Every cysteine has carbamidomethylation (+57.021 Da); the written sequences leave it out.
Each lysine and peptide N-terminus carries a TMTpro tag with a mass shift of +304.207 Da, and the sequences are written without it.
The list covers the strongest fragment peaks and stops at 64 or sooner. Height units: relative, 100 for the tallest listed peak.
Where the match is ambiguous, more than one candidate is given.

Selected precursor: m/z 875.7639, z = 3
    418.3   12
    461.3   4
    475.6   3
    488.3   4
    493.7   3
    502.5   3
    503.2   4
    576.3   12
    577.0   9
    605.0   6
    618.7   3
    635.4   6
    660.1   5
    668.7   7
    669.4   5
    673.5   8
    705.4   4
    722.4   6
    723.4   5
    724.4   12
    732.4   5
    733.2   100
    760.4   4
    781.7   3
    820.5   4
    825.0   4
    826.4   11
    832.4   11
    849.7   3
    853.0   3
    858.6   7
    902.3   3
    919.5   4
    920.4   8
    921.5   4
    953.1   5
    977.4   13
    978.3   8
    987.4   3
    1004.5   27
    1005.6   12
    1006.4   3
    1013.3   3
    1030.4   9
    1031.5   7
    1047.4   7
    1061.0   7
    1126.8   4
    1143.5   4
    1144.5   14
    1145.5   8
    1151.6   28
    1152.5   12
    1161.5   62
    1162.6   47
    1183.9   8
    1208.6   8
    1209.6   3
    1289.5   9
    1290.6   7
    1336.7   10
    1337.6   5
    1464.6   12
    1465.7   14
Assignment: LGPTSDEFGQQPSGPTSFNNQI (99%)
Chemical formula: C108[13C]7H174N28[15N]2O40; Bonds covered: 14 of 21; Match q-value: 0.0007; Protein's organism: Mus musculus; Measured neutral mass: 2624.270 Da; Peptide ends: one end was not made by the enzyme; Order taken from the database: G2-T4, D6-E7, P12-S13, P15-T16, Q21-I22
Explained peaks: 733.2 (b11^2+) | 1161.5 (y11) | 1162.6 (y11 isotope) | 1151.6 (b8) | 1004.5 (b7) | 1144.5 (y11-17) | 977.4 (y9) | 1005.6 (b7 isotope) | 1152.5 (b8 isotope) | 576.3 (b8^2+) | 1464.6 (b11) | 418.3 (b1) | 1336.7 (b10) | 1289.5 (y12) | 920.4 (y8) | 1183.9 (b20^2+) | 978.3 (y9 isotope) | 1145.5 (y11-17 isotope) | 1208.6 (b9) | 673.5 (b4) | 1290.6 (y12 isotope) | 722.4 (y6) | 635.4 (y5) | 1337.6 (b10 isotope) | 732.4 (a5) | 825.0 (b13^2+) | 760.4 (b5) | 488.3 (y4) | 921.5 (y8 isotope) | 1143.5 (y11-18) | 1209.6 (b9 isotope)

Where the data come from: Sample: Mus musculus. Experimental condition: material: retina; mixed conditions: nine mouse strains at 4, 12 and 18 months, both sexes, plus pooled carrier channel. Digestion was done with trypsin. MS2 spectra: CID, acquired on Orbitrap Eclipse. Low-resolution MS/MS; allow 0.5 m/z on fragment masses.